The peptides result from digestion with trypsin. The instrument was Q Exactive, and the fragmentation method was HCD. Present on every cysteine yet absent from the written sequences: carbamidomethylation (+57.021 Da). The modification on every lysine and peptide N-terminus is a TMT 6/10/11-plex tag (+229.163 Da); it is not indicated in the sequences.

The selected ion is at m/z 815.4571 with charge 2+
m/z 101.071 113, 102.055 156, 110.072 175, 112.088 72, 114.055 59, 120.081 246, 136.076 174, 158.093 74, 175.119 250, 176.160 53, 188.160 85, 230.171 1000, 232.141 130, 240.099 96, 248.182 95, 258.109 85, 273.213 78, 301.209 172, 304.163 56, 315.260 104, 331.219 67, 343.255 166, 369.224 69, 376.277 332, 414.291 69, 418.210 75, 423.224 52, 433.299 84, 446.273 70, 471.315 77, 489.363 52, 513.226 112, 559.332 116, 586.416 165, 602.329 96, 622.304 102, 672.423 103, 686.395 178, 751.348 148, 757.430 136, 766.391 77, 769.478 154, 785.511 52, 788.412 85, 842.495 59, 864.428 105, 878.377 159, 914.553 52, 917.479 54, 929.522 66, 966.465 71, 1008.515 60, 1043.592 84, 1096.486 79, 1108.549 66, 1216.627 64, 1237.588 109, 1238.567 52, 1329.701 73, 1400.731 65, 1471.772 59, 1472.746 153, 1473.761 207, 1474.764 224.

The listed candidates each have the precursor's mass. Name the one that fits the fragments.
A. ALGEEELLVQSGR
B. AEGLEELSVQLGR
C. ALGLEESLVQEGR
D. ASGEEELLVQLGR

Candidate C. Matched b and y ion counts: 7 for A, 4 for B, 11 for C and 4 for D.

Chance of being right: 99%
Peak annotations:
* 230.171 = tag ion
* 175.119 = y(1)
* 301.209 = b(1)
* 102.055 = immonium E
* 232.141 = y(2)
* 101.071 = immonium Q
* 788.412 = y(7)
* 273.213 = a(1)
* 471.315 = b(3)
* 158.093 = y(1)-17
* 1329.701 = y(12)
* 112.088 = immonium R-17
* 414.291 = b(2)
* 929.522 = b(7)
* 1216.627 = y(11)
* 842.495 = b(6)
* 917.479 = y(8)